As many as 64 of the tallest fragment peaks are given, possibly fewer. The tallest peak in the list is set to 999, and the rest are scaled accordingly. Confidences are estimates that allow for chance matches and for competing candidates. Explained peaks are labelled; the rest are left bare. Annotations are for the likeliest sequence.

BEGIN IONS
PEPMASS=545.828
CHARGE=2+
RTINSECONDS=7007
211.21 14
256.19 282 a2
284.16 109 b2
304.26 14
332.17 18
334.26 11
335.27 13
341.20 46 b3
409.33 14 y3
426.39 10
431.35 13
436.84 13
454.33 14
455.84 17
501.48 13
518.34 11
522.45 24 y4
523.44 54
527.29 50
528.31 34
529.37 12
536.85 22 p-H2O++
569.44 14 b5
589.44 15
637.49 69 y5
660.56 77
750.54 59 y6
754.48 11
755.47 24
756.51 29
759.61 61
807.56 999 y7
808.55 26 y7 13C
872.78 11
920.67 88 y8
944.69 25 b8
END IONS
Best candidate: [Carbamidomethyl]-ILGIDLYVK
Probability: 85%
Next best: something else, probability 15%
Mods: carbamidomethylation on the N-terminus; Molecular formula: C52H87N11O14; Intensity explained: 77%; Organism: Staphylococcus aureus; Neutral mass: 1089.641 Da; Order not fixed by the main ion series: Y7-V8

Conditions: Species of origin: Staphylococcus aureus subsp. aureus str. Newman. Recorded for this sample: strain: Newman; material: cells; medium: chemically defined medium without methionine; treatment: methionine addition after methionine deprivation; dose: 10 mM methionine; time: 240 min after methionine addition; method: Orbitrap Elite, label-free. Enzyme: trypsin. Fragmentation | CID. The fragment scans are low resolution (about ±0.5 m/z).